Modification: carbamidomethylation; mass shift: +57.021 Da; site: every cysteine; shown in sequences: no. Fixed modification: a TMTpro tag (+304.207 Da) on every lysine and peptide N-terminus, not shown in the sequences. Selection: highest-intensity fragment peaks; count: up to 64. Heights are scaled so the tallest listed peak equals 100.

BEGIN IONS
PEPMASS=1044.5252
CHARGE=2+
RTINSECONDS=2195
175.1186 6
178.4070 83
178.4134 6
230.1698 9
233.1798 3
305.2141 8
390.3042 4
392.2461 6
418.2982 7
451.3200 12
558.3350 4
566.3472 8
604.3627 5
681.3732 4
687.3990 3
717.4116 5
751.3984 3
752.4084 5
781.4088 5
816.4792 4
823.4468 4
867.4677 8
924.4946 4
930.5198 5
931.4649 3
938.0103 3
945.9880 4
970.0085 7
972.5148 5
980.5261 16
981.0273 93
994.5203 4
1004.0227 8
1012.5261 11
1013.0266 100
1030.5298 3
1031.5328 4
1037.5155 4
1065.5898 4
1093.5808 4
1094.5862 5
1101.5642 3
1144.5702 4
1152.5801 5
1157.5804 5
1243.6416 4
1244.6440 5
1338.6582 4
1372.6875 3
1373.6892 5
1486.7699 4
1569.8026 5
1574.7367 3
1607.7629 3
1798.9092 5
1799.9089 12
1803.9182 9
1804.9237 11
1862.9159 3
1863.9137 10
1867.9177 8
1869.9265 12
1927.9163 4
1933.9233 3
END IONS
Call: SM[+15.9949]LEVNYPM[+15.9949]ENGIVR
Conf.: 90%
Modifications: oxidation on M2 and oxidation on M9
Elemental formula: C83[13C]7H147N21[15N]2O29S2
Backbone bonds with an ion: 6 of 14
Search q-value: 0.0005
Organism: Homo sapiens
Precursor neutral mass: 2087.036 Da
Annotated peaks: 1012.5261 precursor-CH4SO^2, 867.4677 y8-CH4SO, 305.2141 whole tag, 392.2461 b1, 175.1186 y1, 930.5198 b6-CH4SO, 1244.6440 y11-CH4SO 13C, 1094.5862 b7-CH4SO 13C, 717.4116 b4-CH4SO, 1157.5804 b7, 781.4088 b4, 1373.6892 y12-CH4SO 13C, 1144.5702 y10-CH4SO, 558.3350 y5, 1093.5808 b7-CH4SO, 816.4792 b5-CH4SO, 994.5203 b6, 1243.6416 y11-CH4SO, 1031.5328 y9-CH4SO 13C, 1030.5298 y9-CH4SO, 931.4649 y8, 1372.6875 y12-CH4SO

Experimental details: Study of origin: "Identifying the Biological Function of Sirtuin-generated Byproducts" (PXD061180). The sample was sourced from Homo sapiens. Digestion protease: trypsin. Recorded with HCD fragmentation (instrument: Orbitrap Fusion Lumos).